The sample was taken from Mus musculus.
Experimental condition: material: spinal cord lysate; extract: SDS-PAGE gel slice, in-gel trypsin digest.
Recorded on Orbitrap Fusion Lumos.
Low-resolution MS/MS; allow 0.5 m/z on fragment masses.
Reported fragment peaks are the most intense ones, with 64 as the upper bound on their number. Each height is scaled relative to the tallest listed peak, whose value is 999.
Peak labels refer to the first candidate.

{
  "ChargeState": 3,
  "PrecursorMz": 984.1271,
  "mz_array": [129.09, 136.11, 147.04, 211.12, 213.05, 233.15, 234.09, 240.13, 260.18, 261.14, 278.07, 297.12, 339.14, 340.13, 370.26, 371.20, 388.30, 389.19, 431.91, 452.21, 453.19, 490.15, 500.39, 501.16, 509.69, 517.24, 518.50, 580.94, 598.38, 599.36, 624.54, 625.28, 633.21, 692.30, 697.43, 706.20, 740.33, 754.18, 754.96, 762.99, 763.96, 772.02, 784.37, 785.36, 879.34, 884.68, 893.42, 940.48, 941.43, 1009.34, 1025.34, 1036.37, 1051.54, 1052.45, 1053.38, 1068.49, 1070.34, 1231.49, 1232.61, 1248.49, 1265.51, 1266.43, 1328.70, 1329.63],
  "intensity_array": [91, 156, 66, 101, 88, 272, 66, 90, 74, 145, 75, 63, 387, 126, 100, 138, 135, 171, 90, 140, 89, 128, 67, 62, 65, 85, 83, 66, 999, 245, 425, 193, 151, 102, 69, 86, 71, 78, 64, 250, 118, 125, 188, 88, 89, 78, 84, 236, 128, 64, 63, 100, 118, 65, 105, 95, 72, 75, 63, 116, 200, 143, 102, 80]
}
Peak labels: 147.04: y1 +K, 260.18: y2 +L, 388.30: y3 +Q, 598.38: y5 +PL, 697.43: y6 +V, 784.37: y7 +S, 940.48: y9 +GV, 1068.49: y10 +Q, 1231.49: y11 +Y, 1328.70: y12 +P, 233.15: b4(2+), 879.34: b7 +REE, 1053.38: b9 +SS, 1265.51: b11 +PD, 633.21: b11(2+), 370.26: y3-18, 371.20: y3-17, 1051.54: y10-17, 240.13: b2-17, 1248.49: b11-17, 624.54: b11-18(2+), 129.09: y1-18 or b2(2+), 1036.37: y18(2+) or b9-17, 136.11: imm(Y), 599.36: y5 M+1, 785.36: y7 M+1, 941.43: y9 M+1, 1052.45: y10-17 M+1, 1232.61: y11 M+1, 1266.43: b11 M+1, 1329.63: y12 M+1
First choice: QQAHREESSPDY[+79.9663]NPYQGVSVPLQLK, 0.45 or QQAHREESS[+79.9663]PDYNPYQGVSVPLQLK, 0.35 or QQAHREESSPDYNPY[+79.9663]QGVSVPLQLK, 0.10 or QQAHREES[+79.9663]SPDYNPYQGVSVPLQLK, 0.05
The doubt is over which residue is modified.
Source protein: Secretogranin-2 (Scg2, Q03517); Species: Mus musculus